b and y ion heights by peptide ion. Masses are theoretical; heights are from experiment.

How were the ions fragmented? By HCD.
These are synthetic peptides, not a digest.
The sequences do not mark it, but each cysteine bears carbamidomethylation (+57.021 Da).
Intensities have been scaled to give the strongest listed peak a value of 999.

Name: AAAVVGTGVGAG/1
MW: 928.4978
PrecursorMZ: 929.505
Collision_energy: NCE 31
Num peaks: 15
143.081 40 b2
204.098 40 y3
214.119 410 b3
303.166 60 y4
313.187 999 b4
360.188 60 y5
412.255 280 b5
461.235 190 y6
469.277 210 b6
518.257 220 y7
570.325 140 b7
617.325 230 y8
627.346 430 b8
726.414 110 b9
783.436 90 b10

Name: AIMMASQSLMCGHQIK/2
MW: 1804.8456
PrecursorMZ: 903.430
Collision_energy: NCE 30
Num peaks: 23
147.113 210 y1
185.128 569 b2
260.197 210 y2
316.169 999 b3
388.255 60 y3
447.209 100 b4
518.247 220 b5
525.314 110 y4
582.336 300 y5
644.810 240 y11++
680.329 190 y12++
742.366 669 y6
745.849 390 y13++
811.370 679 y14++
820.369 80 b8
873.407 539 y7
986.491 420 y8
1073.523 819 y9
1201.582 320 y10
1288.614 929 y11
1359.651 829 y12
1490.691 220 y13
1621.732 110 y14

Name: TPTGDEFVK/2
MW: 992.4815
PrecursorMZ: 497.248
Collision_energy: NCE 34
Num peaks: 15
147.113 859 y1
199.108 629 b2
246.181 280 y2
300.155 30 b3
393.250 220 y3
398.198 30 y7++
446.724 889 y8++
472.204 50 b5
522.292 210 y4
601.246 50 b6
637.319 60 y5
694.341 599 y6
748.315 40 b7
795.388 999 y7
892.441 130 y8

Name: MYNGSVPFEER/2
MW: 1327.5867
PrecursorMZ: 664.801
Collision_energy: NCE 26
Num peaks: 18
175.119 30 y1
295.111 200 b2
304.162 60 y2
339.166 20 y5++
409.154 70 b3
433.204 20 y3
466.175 40 b4
517.749 10 y9++
553.208 20 b5
580.273 20 y4
599.280 20 y10++
652.276 20 b6
677.325 999 y5
776.394 160 y6
863.426 130 y7
920.447 320 y8
1034.490 609 y9
1197.553 60 y10

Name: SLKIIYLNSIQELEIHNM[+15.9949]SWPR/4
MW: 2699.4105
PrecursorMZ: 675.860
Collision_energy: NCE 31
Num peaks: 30
175.119 157 y1
201.123 257 b2
272.172 371 y2
329.218 114 b3
416.271 57 b7++
442.302 271 b4
458.251 86 y3
472.214 385 y7++
473.292 71 b8++
516.808 128 b9++
528.756 171 y8++
545.283 114 y4
555.386 442 b5
593.277 143 y9++
649.819 500 y10++
692.318 57 y5
714.340 585 y11++
718.450 557 b6
778.370 999 y12++
806.361 314 y6
831.534 314 b7
834.912 300 y13++
878.428 143 y14++
935.449 157 y15++
943.420 442 y7
945.577 128 b8
1032.609 271 b9
1056.504 171 y8
1185.547 128 y9
1298.631 57 y10

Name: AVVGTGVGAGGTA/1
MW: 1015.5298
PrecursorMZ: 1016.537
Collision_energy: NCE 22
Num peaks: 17
305.146 20 y4
327.203 40 b4
376.183 30 y5
428.250 80 b5
433.204 390 y6
485.272 340 b6
532.273 340 y7
584.340 979 b7
589.294 639 y8
641.362 310 b8
690.342 250 y9
712.399 809 b9
747.363 999 y10
769.420 390 b10
826.442 350 b11
846.432 719 y11
927.489 719 b12

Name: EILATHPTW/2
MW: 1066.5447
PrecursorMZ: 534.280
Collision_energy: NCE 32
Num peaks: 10
205.097 220 y1
243.134 340 b2
306.145 170 y2
356.218 40 b3
403.198 999 y3
413.216 70 y7++
540.257 150 y4
641.304 360 y5
712.341 989 y6
825.425 959 y7

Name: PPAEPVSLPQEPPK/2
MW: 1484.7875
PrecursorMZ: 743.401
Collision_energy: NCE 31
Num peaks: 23
147.113 70 y1
195.113 60 b2
244.166 260 y2
266.150 60 b3
341.218 999 y3
395.193 380 b4
470.261 30 y4
492.245 30 b5
546.308 30 y10++
591.314 80 b6
678.346 60 b7
694.875 70 y13++
695.372 300 y6
791.430 240 b8
808.456 30 y7
895.488 50 y8
994.557 20 y9
1016.541 50 b10
1091.609 240 y10
1145.584 160 b11
1220.652 20 y11
1291.689 20 y12
1388.742 20 y13

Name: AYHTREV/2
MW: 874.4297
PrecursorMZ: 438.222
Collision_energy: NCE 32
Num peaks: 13
118.086 20 y1
235.108 40 b2
315.161 20 b5++
321.172 999 y5++
372.167 100 b3
379.683 40 b6++
402.704 210 y6++
403.230 80 y3
473.214 10 b4
504.278 869 y4
629.315 20 b5
641.337 989 y5
804.400 80 y6

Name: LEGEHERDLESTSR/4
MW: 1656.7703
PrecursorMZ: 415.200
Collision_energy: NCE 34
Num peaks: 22
175.119 280 y1
225.619 20 y4++
243.134 100 b2
262.151 280 y2
363.199 310 y3
410.534 589 y10+++
450.231 999 y4
453.548 20 y11+++
472.555 200 y12+++
482.246 310 y8++
483.717 210 b8++
495.227 20 b13+++
515.569 50 y13+++
546.768 749 y9++
579.273 420 y5
604.781 20 b10++
615.297 639 y10++
679.818 100 y11++
692.357 170 y6
708.329 170 y12++
807.384 90 y7
966.428 60 b8

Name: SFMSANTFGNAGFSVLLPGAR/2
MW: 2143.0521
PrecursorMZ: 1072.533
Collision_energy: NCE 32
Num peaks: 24
175.119 70 y1
235.108 170 b2
246.156 20 y2
303.178 40 y3
366.148 40 b3
400.230 999 y4
453.180 30 b4
513.314 240 y5
524.217 10 b5
626.398 170 y6
725.467 70 y7
739.308 30 b7
812.499 170 y8
959.567 80 y9
1016.589 370 y10
1087.626 200 y11
1128.478 30 b11
1201.669 120 y12
1258.690 589 y13
1405.759 360 y14
1506.806 190 y15
1620.849 180 y16
1691.886 70 y17
1778.918 60 y18

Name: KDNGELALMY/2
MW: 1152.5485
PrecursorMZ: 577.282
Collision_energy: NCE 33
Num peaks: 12
182.081 739 y1
244.129 30 b2
313.122 370 y2
329.164 20 b6++
358.172 20 b3
364.682 40 b7++
415.194 20 b4
544.236 110 b5
657.320 220 b6
728.357 739 b7
841.441 999 b8
972.482 220 b9

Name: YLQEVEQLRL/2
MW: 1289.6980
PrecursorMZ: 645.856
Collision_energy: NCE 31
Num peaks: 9
277.155 180 b2
288.203 140 y2
405.213 170 b3
529.346 200 y4
534.256 120 b4
658.388 589 y5
757.457 649 y6
886.499 769 y7
1014.558 999 y8